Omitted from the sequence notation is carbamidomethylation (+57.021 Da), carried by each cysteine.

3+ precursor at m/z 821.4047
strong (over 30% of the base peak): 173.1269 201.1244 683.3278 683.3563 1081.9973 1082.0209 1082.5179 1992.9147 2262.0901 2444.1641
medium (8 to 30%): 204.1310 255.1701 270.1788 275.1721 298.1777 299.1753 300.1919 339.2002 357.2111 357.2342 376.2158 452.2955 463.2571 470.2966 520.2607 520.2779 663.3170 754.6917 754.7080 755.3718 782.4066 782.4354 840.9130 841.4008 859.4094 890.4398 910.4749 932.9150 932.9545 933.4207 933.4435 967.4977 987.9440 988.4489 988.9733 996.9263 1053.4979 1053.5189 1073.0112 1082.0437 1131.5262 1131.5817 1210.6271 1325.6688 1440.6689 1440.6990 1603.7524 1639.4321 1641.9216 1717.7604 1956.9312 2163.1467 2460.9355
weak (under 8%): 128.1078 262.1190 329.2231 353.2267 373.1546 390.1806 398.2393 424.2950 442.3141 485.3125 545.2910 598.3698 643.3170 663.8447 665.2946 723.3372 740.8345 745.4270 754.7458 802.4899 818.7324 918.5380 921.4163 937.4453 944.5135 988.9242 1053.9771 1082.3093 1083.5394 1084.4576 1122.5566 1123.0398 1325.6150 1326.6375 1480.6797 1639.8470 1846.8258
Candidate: SIVGIQFNYDDKDGQVYGSTAGK
ID confidence: firm, 99%
Other contenders: none
PTMs: none
Chemical formula: C108H164N28O38
Mass error: +6.5 ppm
Cleavages seen: 20 of 22
Source protein: Demilune cell and parotid protein 3 (Dcpp3, L7N259)
Location: 56-78
Taxon: Mus musculus
Precursor neutral mass: 2461.192 Da
Explained peaks: 173.13 = a2 | 201.12 = b2 | 204.13 = y2 | 262.12 = FN internal | 275.17 = y3 | 300.19 = b3 | 339.20 = b4-H2O | 357.21 = b4 | 376.22 = y4 | 390.18 = QFN internal | 398.24 = VGIQ internal | 452.30 = b5-H2O | 463.26 = y5 | 470.30 = b5 | 520.28 = y6 | 663.32 = y13++ | 683.33 = y7 | 745.43 = b7 | 754.69 = y21+++ | 782.41 = y8 | 840.91 = b15++ | 890.44 = b16++ | 910.47 = y9 | 932.92 = y17++ | 933.42 = y17++ M+1 | 967.50 = y10 | 987.94 = y18-H2O++ | 988.45 = y18-NH3++ | 1053.50 = y19++ | 1073.01 = y20-H2O++ | 1082.00 = y20++ | 1082.52 = y11 | 1123.04 = y21-NH3++ | 1131.53 = y21++ | 1210.63 = y12 | 1325.62 = y13 | 1440.67 = y14 | 1603.75 = y15 | 1717.76 = y16 | 1846.83 = y17-H2O | 1992.91 = y18 | 2262.09 = y21

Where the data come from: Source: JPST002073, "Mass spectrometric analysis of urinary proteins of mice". Derived from Mus musculus. The sample: material: urine. The digestion used trypsin. Source instrument: TripleTOF 5600.